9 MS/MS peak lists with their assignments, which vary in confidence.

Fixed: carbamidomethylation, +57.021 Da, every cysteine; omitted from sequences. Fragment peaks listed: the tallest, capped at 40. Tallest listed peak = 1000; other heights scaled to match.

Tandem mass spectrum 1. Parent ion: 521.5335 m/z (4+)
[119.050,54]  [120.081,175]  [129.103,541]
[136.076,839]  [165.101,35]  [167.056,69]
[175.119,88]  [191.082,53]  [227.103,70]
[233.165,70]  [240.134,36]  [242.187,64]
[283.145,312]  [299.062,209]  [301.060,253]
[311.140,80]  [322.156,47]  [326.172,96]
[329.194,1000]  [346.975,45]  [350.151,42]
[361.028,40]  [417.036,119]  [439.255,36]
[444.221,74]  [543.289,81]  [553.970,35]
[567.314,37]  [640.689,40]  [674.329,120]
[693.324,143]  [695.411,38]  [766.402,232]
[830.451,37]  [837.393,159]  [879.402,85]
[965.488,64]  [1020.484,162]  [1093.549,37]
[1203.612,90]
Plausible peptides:
- YFLKPEVLQKYMVDPGR (99%)
Theoretical neutral mass: 2082.0972 Da
Precursor error: +3.7 ppm
Source protein: Neutral cholesterol ester hydrolase 1 (NCEH1, Q6PIU2)
Peak labels: 120.081 imm. F, 136.076 imm. Y, 165.101 y3^2, 175.119 y1, 227.103 int. PE, 242.187 int. LK, 283.145 a2, 311.140 b2, 326.172 int. PEV, 329.194 y3, 439.255 int. PEVL, 444.221 y4, 543.289 y5, 553.970 y14^3, 567.314 int. PEVLQ, 640.689 y16^3, 674.329 y6, 695.411 int. PEVLQK, 766.402 y13^2, 830.451 y14^2, 837.393 y7, 965.488 y8, 1093.549 y9

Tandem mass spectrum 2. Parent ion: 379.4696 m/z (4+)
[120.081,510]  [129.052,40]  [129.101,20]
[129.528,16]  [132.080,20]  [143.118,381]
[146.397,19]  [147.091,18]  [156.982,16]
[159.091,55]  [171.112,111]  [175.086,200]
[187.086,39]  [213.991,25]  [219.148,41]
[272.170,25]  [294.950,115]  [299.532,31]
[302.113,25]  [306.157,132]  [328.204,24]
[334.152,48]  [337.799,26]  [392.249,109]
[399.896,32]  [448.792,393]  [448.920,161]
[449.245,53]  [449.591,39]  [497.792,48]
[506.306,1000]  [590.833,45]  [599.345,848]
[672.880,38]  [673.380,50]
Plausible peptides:
- AVFWDIKNRLPR (99%)
Theoretical neutral mass: 1513.8518 Da
Precursor error: -1.6 ppm
Source protein: Pre-mRNA-processing-splicing factor 8 (PRPF8, Q6P2Q9)
Peak labels: 120.081 imm. F, 143.118 a2, 159.091 imm. W, 171.112 b2, 272.170 y2, 299.532 y7^3, 302.113 int. WD, 306.157 int. FW-CO, 328.204 y5^2, 334.152 int. FW, 392.249 y6^2, 399.896 y9^3, 448.792 y7^2, 448.920 y10^3, 497.792 y8-NH3^2, 506.306 y8^2, 590.833 y9-NH3^2, 599.345 y9^2, 672.880 y10^2, 673.380 y10^2 M+1

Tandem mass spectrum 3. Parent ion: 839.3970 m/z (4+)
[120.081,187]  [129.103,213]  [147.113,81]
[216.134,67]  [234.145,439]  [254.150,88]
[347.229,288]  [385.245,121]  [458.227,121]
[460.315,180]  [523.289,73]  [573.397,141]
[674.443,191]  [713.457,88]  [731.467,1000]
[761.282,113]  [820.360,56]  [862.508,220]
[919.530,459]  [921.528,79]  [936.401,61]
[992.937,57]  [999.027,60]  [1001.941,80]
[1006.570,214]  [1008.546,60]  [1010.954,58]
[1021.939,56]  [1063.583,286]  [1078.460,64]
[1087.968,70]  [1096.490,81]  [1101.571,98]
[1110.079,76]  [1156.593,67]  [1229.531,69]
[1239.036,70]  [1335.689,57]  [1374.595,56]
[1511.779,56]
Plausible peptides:
- [Carbamyl]-EAESCDCLQGFQLTHSLGGGTGSGMGTLLISK (45%)
- [Carbamyl]-EAESCDCLQGFQLTHSLGGGTGSGMGTLLLSK (45%)
The sequence fits with Ile and with Leu.
Peak labels under the best match: 120.081 imm. F, 129.103 y1-H2O, 147.113 y1, 216.134 y2-H2O, 234.145 y2, 347.229 y3, 385.245 int. GTLL, 460.315 y4, 523.289 y11-H2O^2, 573.397 y5, 674.443 y6, 713.457 y7-H2O, 731.467 y7, 862.508 y8, 919.530 y9, 999.027 y21-H2O^2, 1006.570 y10, 1063.583 y11, 1101.571 y23-NH3^2, 1110.079 y23^2, 1335.689 y15

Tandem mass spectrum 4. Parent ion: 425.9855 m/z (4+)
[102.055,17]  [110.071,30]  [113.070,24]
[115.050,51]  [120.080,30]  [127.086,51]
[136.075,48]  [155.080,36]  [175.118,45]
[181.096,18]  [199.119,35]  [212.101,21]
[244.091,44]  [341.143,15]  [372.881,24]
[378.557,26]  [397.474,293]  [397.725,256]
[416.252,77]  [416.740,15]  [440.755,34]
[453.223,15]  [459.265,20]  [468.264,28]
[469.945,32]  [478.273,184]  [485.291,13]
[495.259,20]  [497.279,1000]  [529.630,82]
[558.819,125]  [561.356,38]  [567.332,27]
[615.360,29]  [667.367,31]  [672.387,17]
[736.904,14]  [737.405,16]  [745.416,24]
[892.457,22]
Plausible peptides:
- GGPGGELPRGPAGLGPRR (99%)
Theoretical neutral mass: 1699.9230 Da
Precursor error: -6.0 ppm
Source protein: Eukaryotic translation initiation factor 4 gamma 1 (EIF4G1, Q04637)
Peak labels: 102.055 imm. E, 115.050 b2, 127.086 int. GP-CO, 155.080 int. GP, 175.118 y1, 212.101 b3, 244.091 int. GGE, 341.143 int. PGGE, 378.557 y11^3, 397.474 y16^4, 397.725 y16^4 M+1, 416.252 y12^3, 440.755 y9^2, 459.265 y13^3, 468.264 y4-NH3, 478.273 y14^3, 485.291 y4, 497.279 y15^3, 529.630 y16^3, 558.819 y11-NH3^2, 567.332 y11^2, 615.360 y12-NH3^2, 736.904 y15-NH3^2, 737.405 y15-NH3^2 M+1, 745.416 y15^2

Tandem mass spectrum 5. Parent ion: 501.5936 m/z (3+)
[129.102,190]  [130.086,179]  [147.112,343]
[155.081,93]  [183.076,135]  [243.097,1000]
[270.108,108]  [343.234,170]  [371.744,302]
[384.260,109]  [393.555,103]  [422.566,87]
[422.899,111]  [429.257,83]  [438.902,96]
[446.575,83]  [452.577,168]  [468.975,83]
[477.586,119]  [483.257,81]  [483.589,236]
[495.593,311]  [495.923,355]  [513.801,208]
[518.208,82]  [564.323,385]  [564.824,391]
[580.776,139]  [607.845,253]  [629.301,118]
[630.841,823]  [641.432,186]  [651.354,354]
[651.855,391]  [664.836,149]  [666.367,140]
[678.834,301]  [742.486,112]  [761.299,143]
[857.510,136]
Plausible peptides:
- [Acetyl]-EASSTQDTGKLPVK (99%)
Theoretical neutral mass: 1501.7624 Da
Precursor error: -2.3 ppm
Source protein: Tyrosine-protein kinase CSK (CSK, P41240)
Peak labels: 129.102 y1-H2O, 130.086 y1-NH3, 147.112 y1, 243.097 b2, 343.234 y3, 371.744 y7^2, 429.257 y8^2, 495.593 precursor-H2O^3, 495.923 precursor-NH3^3, 518.208 b5, 580.776 b11^2, 629.301 b12^2, 630.841 y12^2, 641.432 y6, 678.834 b13^2, 742.486 y7, 761.299 b7, 857.510 y8

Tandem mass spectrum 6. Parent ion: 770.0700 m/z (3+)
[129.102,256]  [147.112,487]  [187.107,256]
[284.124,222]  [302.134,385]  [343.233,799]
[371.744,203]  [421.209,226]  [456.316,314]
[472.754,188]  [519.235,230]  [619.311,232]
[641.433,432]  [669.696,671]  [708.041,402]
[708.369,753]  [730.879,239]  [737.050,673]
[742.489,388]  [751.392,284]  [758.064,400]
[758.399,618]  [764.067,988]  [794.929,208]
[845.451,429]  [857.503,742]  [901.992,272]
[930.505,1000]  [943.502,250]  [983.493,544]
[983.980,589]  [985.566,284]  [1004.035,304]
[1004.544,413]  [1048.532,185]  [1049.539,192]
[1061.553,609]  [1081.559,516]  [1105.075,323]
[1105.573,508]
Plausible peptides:
- VSDFGLTKEASSTQDTGKLPVK (99%)
Theoretical neutral mass: 2307.1958 Da
Precursor error: -3.3 ppm
Source protein: Tyrosine-protein kinase CSK (CSK, P41240)
Peak labels: 129.102 y1-H2O, 147.112 y1, 187.107 b2, 284.124 b3-H2O, 302.134 b3, 343.233 y3, 371.744 y7^2, 456.316 y4, 619.311 b6, 641.433 y6, 669.696 y19^3, 708.041 y20^3, 708.369 y20^3 M+1, 730.879 y14^2, 737.050 y21^3, 742.489 y7, 764.067 precursor-H2O^3, 794.929 y15^2, 845.451 y16^2, 857.503 y8, 901.992 y17^2, 930.505 y18^2, 983.493 b19^2, 985.566 y9, 1004.035 y19^2, 1004.544 y19^2 M+1, 1048.532 b10, 1049.539 b10 M+1, 1061.553 y20^2, 1081.559 b21^2, 1105.075 y21^2, 1105.573 y21^2 M+1

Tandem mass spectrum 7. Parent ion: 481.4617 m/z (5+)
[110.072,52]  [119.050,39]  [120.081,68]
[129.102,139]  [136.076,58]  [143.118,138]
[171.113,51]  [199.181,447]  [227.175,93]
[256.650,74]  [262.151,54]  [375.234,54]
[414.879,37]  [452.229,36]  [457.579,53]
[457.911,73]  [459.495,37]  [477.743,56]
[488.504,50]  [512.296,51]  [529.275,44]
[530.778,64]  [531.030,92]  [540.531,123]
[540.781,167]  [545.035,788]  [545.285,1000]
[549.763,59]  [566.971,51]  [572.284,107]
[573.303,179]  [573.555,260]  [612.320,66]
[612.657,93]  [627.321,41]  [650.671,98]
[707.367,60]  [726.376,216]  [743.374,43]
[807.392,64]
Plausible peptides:
- LLGGLDHIVDKVKECVDHLSR (99%)
Theoretical neutral mass: 2402.2740 Da
Precursor error: -0.8 ppm
Source protein: Wings apart-like protein homolog (WAPL, Q7Z5K2)
Peak labels: 110.072 imm. H, 199.181 a2, 227.175 b2, 256.650 y4^2, 262.151 y2, 375.234 y3, 414.879 y10^3, 457.579 y11^3, 457.911 y11^3 M+1, 512.296 y4, 572.284 y9^2, 612.320 y15^3, 612.657 y15^3 M+1, 627.321 y5, 650.671 y16^3, 707.367 y18^3, 726.376 y6, 743.374 y12^2

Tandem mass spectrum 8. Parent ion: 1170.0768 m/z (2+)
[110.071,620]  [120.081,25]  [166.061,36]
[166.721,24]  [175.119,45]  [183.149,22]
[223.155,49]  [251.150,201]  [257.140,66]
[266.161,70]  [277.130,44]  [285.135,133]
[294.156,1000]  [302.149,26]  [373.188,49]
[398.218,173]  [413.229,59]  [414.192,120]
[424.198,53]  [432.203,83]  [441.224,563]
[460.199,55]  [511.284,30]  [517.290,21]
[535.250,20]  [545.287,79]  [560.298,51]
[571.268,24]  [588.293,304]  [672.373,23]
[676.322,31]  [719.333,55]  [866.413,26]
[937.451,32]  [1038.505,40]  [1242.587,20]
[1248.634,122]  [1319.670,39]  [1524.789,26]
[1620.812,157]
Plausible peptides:
- [Carbamyl]-LHFFMPGFAPLTAQGSQQYR (99%)
Theoretical neutral mass: 2338.1317 Da
Precursor error: +3.1 ppm
Source protein: Tubulin beta-1 chain (TUBB1, Q9H4B7)
Peak labels: 110.071 imm. H, 120.081 imm. F, 175.119 y1, 257.140 int. HF-CO, 266.161 a2, 285.135 int. HF, 294.156 b2, 302.149 int. PGF, 373.188 int. PGFA, 413.229 a3, 432.203 int. HFF, 441.224 b3, 511.284 int. PLTAQ, 560.298 a4, 588.293 b4, 719.333 b5, 866.413 y7, 937.451 y8, 1038.505 y9, 1248.634 y11, 1319.670 y12, 1620.812 y15

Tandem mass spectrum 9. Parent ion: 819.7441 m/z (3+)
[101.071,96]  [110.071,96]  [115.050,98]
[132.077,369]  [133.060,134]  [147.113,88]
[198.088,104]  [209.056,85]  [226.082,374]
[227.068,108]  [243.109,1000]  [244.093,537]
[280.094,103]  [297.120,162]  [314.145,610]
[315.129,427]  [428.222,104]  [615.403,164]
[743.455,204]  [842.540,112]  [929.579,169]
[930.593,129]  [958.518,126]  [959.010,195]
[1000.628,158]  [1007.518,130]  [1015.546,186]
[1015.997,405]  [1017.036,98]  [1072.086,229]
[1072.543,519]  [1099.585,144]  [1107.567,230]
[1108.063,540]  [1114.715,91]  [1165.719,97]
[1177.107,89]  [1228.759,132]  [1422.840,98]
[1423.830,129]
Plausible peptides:
- NQALN[Deamidated]TDNYGHDLASVQALQRK (50%)
- NQALNTDN[Deamidated]YGHDLASVQALQRK (40%)
Localization is not certain.
Source protein: Spectrin alpha chain, non-erythrocytic 1 (SPTAN1, Q13813)
Peak labels under the best match: 101.071 imm. Q, 110.071 imm. H, 147.113 y1, 226.082 b2-NH3, 243.109 b2, 297.120 b3-NH3, 314.145 b3, 615.403 y5, 743.455 y6, 1015.997 y18^2, 1072.543 y19^2, 1108.063 y20^2

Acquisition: The material is from Homo sapiens. Protease for the digest: trypsin. The data were collected using HCD fragmentation.